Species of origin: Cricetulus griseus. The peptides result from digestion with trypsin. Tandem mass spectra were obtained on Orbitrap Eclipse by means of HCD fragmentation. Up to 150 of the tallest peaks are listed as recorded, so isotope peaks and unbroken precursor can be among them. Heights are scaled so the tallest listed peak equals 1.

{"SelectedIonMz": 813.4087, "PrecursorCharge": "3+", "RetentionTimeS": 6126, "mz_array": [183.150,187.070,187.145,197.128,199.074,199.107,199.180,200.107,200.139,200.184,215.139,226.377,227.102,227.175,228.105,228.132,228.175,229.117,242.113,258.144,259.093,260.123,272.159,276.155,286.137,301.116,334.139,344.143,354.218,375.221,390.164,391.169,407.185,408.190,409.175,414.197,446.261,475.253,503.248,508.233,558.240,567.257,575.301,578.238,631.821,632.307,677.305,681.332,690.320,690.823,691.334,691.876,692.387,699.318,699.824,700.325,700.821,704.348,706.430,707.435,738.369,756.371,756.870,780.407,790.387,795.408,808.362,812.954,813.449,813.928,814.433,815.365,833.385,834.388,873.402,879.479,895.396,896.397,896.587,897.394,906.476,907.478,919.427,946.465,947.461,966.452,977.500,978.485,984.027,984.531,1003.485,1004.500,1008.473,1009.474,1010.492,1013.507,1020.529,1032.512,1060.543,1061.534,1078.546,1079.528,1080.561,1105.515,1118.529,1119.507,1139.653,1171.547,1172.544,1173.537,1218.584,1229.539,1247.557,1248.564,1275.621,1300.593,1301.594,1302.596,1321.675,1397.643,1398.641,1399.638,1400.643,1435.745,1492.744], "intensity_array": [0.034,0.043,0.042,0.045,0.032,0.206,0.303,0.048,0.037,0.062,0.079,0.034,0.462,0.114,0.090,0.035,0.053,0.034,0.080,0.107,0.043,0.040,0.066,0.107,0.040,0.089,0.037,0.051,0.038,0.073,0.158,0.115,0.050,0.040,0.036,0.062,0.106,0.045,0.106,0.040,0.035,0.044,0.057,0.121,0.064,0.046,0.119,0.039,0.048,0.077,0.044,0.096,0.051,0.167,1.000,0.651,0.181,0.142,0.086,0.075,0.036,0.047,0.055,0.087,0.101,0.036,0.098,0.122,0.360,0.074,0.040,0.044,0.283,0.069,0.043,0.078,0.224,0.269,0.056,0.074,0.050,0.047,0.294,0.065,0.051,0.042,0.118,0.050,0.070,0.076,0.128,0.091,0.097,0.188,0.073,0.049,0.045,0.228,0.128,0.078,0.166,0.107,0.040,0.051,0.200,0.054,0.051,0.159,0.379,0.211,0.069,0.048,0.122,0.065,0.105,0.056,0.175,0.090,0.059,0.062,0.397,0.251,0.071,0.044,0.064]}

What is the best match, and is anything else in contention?
DANLLIHEATLEDGLEEEAVEK [0.90]

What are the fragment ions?
b2 (187.07) | y2-H2O (258.14) | y2 (276.16) | int. DGL (286.14) | b3 (301.12) | y3 (375.22) | b4 (414.20) | y4 (446.26) | y5 (575.30) | y6 (704.35) | b14-NH3^2 (738.37) | y7-H2O (815.37) | y7 (833.39) | y7 13C (834.39) | b8 (906.48) | b8 13C (907.48) | y8 (946.47) | y8 13C (947.46) | b9 (977.50) | y9 (1003.49) | b19^2 (1032.51) | b10-H2O (1060.54) | b10-NH3 (1061.53) | b10 (1078.55) | y10 (1118.53) | y11-H2O (1229.54) | y11 (1247.56) | y11 13C (1248.56) | b14 (1492.74)
Apparently also in the isolation window: ILPEYLSNWTMEK/2 at m/z 812.41, with b2 (227.18) | y6 (808.36) | y7 (895.40) | y8 (1008.47) | y9 (1171.55) | y11 (1397.64)